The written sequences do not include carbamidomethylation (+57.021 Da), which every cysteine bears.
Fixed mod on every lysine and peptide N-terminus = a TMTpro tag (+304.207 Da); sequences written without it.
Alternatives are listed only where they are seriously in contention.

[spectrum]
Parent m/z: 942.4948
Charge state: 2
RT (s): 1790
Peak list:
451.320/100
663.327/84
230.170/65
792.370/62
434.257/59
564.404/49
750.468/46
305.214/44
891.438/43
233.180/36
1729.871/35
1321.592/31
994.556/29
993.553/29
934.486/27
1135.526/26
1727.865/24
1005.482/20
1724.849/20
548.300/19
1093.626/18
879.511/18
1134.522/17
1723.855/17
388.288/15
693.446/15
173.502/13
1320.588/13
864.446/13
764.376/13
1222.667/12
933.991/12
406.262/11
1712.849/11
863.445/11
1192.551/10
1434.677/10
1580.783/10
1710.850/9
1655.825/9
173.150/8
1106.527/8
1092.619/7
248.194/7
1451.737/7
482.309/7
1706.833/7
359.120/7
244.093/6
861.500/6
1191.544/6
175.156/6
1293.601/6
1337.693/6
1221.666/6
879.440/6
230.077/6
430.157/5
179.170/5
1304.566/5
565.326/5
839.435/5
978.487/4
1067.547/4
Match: ENDEVNEGELK
Confidence in the match: 99%
Other possibilities: none found
PTMs: only the fixed ones
Theoretical neutral mass: 1882.9769 Da
Mass error: -1.0 ppm
Bond coverage: 10 of 10
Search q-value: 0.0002
Neutral mass: 1882.975 Da
Stretches of unproven order: none
Identified fragments:
internal ND: 230.077
internal NE: 244.093
tag ion: 305.214
internal NDE: 359.120
a1: 406.262
internal NEGE: 430.157
b1: 434.257
y1: 451.320
b2: 548.300
y2: 564.404
b3: 663.327
y3: 693.446
y4: 750.468
a4: 764.376
b4: 792.370
y5-18: 861.500
a5: 863.445
y5: 879.511
b5: 891.438
p-17^2: 933.991
y6: 993.553
y6 13C: 994.556
b6: 1005.482
y7: 1092.619
a7: 1106.527
b7: 1134.522
b8: 1191.544
y8: 1221.666
b9: 1320.588

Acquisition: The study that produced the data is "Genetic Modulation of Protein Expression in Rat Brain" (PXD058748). Origin (species): Rattus norvegicus. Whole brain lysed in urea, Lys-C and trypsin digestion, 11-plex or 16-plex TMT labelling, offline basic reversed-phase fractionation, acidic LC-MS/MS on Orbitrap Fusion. The sample: material: whole brain. The peptides come from proteins digested with trypsin. Precursors were fragmented using HCD; instrument: Orbitrap Fusion.